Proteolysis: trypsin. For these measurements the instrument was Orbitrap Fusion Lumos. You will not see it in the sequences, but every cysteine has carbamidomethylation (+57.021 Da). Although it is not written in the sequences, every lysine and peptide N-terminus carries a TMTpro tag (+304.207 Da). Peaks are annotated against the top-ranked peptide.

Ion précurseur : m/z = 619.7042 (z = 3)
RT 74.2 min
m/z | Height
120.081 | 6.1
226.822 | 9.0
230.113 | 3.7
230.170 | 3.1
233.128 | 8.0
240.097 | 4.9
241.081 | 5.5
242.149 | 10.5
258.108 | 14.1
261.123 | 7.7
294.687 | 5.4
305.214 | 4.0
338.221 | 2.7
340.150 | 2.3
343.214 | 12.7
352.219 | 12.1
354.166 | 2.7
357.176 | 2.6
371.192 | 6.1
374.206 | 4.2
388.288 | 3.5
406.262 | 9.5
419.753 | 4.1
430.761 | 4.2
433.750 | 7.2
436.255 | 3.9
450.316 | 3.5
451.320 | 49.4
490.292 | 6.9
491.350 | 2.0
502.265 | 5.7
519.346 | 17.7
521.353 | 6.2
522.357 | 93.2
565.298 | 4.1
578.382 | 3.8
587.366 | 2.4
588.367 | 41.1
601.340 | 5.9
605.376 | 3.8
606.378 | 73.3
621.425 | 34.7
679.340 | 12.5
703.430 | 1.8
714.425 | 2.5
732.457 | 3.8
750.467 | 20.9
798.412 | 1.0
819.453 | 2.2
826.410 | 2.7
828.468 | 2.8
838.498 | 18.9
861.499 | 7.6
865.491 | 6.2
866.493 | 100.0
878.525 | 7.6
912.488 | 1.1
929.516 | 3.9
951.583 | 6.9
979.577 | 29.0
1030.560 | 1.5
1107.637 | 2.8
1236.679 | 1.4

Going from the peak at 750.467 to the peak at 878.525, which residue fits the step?
Delta = 128.058; match: glutamine (Q) (residue mass 128.059).

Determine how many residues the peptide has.
Residues: 11.

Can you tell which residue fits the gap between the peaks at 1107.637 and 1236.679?
Measured gap 129.042 versus residue mass 129.043: a match to glutamate (E).

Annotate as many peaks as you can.
451.320 is y(1), 522.357 is y(2), 621.425 is y(3), 750.467 is y(4), 878.525 is y(5), 406.262 is b(1), 519.346 is b(2), 606.378 is b(3), 703.430 is b(4), 866.493 is b(5), 979.577 is b(6), 1107.637 is b(7), 1236.679 is b(8), 732.457 is y(4)-H2O, 861.499 is y(5)-NH3, 430.761 is y(5)-H2O²⁺, 588.367 is b(3)-H2O, 491.350 is a(2), 578.382 is a(3), 838.498 is a(5), 951.583 is a(6), 230.113 is int(QE-CO), 233.128 is int(PY-CO), 240.097 is int(QE-H2O), 242.149 is int(LQ), 258.108 is int(QE), 261.123 is int(PY), 357.176 is int(QEV), 371.192 is int(LQE), 374.206 is int(PYL), 502.265 is int(PYLQ), 305.214 is whole tag

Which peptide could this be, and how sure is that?
TLSPYLQEVAK, 99%

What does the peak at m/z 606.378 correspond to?
m/z 606.378 is assigned as b(3), that is, the first 3 residues (TLS), charge 1+.